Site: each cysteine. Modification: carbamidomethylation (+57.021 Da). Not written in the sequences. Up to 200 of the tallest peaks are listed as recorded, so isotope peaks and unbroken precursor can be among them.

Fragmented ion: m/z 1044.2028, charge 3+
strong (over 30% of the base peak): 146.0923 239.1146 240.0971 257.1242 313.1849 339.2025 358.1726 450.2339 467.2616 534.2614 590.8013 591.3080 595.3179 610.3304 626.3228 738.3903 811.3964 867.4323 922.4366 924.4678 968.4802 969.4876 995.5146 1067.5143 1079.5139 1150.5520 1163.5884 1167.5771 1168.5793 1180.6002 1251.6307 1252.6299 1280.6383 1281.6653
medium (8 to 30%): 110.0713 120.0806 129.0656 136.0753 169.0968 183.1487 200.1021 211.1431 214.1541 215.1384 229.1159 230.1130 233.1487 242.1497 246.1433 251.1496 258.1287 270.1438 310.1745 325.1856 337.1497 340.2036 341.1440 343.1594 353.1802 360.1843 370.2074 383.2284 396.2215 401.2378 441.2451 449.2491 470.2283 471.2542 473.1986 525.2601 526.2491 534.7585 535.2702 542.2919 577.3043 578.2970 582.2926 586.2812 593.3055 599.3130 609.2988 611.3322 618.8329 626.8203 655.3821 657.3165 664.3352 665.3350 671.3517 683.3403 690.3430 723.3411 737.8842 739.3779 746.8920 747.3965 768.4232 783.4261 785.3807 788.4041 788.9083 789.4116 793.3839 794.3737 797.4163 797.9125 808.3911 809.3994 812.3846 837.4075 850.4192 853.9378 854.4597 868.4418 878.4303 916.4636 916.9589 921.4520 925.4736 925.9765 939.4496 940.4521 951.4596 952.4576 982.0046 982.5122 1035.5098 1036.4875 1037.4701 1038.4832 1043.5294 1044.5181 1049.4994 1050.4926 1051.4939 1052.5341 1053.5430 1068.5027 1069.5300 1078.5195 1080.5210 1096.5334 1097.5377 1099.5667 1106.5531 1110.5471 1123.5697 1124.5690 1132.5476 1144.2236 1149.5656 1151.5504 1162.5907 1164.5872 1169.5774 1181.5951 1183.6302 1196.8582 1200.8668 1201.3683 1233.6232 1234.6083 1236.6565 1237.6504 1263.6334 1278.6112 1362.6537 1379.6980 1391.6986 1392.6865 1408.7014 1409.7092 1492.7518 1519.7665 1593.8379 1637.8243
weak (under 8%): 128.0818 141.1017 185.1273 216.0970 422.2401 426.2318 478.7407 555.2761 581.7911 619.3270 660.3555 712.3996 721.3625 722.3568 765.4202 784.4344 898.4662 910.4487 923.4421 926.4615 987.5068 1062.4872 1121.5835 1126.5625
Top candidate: QQPLQSEQQLAQLTQQLAQTEQHLNNL as its M+1 isotope
Reliability: 90%
Modifications: none
Chemical formula: C132H217N41O47
Monoisotopic mass: 3128.5851 Da
Explained intensity: 59%
Cleavages seen: 21 of 26
Stretches of unproven order: P3-L4, S6-E7, H23-L24, N26-L27
Ions assigned: 110.0713 imm H; 183.1487 int(PL-CO); 185.1273 int(LA); 200.1021 int(AQ); 211.1431 int(PL); 214.1541 int(LQ-CO); 215.1384 int(LT); 216.0970 int(QS); 229.1159 y2-NH3; 230.1130 int(TQ); 239.1146 b2-H2O; 240.0971 b2-NH3; 242.1497 int(LQ); 246.1433 y2; 251.1496 int(HL); 257.1242 b2; 258.1287 b2 M+1; 313.1849 int(QLA); 337.1497 b3-NH3; 339.2025 int(QPL); 340.2036 int(QPL) M+1; 343.1594 y3-NH3; 358.1726 int(TQQ); 360.1843 y3; 370.2074 int(QQL); 426.2318 int(PLQS); 441.2451 int(QQLA); 449.2491 b4-H2O; 450.2339 b4-NH3; 467.2616 b4; 471.2542 int(QLTQ); 473.1986 int(QSEQ); 555.2761 int(PLQSE); 577.3043 b5-H2O; 578.2970 b5-NH3; 593.3055 y5-NH3; 595.3179 b5; 610.3304 y5; 611.3322 y5 M+1; 664.3352 b6-H2O; 665.3350 b6-H2O M+1; 683.3403 int(PLQSEQ); 721.3625 y6-NH3; 738.3903 y6; 793.3839 b7-H2O; 794.3737 b7-NH3; 811.3964 b7; 850.4192 y7-NH3; 867.4323 y7; 868.4418 y7 M+1; 921.4520 b8-H2O; 922.4366 b8-NH3; 923.4421 b8-NH3 M+1; 939.4496 b8; 940.4521 b8 M+1; 951.4596 y8-NH3; 952.4576 y8-NH3 M+1; 968.4802 y8; 969.4876 y8 M+1; 1049.4994 b9-H2O; 1050.4926 b9-NH3; 1051.4939 b9-NH3 M+1; 1067.5143 b9; 1078.5195 y9-H2O; 1079.5139 y9-NH3; 1080.5210 y9-NH3 M+1; 1096.5334 y9; 1097.5377 y9 M+1; 1149.5656 y10-H2O; 1150.5520 y10-NH3; 1151.5504 y10-NH3 M+1; 1162.5907 b10-H2O; 1163.5884 b10-NH3; 1164.5872 b10-NH3 M+1; 1167.5771 y10; 1168.5793 y10 M+1; 1169.5774 y10 M+2; 1180.6002 b10; 1181.5951 b10 M+1; 1233.6232 b11-H2O; 1234.6083 b11-NH3; 1251.6307 b11; 1252.6299 b11 M+1; 1263.6334 y11-NH3; 1280.6383 y11; 1362.6537 b12-NH3; 1379.6980 b12; 1391.6986 y12-NH3; 1408.7014 y12; 1409.7092 y12 M+1; 1492.7518 b13; 1519.7665 y13-NH3; 1593.8379 b14; 1637.8243 y14

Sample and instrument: The sample originates from Homo sapiens. Fragmentation mode: HCD.